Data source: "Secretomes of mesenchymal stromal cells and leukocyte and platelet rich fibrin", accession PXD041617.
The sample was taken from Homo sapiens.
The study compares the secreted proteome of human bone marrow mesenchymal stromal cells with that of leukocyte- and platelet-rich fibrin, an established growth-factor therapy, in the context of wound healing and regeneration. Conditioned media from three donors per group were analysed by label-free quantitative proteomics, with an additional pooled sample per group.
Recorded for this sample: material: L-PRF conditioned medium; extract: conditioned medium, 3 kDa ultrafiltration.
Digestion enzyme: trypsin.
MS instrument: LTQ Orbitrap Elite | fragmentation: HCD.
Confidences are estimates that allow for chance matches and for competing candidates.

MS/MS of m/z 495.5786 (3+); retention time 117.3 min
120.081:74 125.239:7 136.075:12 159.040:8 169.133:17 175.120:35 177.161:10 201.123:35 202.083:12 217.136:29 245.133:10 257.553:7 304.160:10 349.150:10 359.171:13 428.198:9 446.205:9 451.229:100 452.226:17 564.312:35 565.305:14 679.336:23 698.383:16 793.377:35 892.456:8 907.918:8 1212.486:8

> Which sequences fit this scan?
IMNSFVNDIFER, 0.99

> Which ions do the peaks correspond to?
y3: 451.229
immonium F: 120.081
y1: 175.120
y6: 793.377
y4: 564.312
a2: 217.136
y5: 679.336
b3: 359.171
int. NS: 202.083
y2: 304.160
int. NSF: 349.150
b2: 245.133
b4: 446.205
b4-H2O: 428.198
y7: 892.456

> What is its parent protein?
Histone H2B type 3-B (H2BC26, Q8N257), residues 62 to 73; it is shared, with other genes numbering 13.

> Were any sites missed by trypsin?
Missed cleavages: none.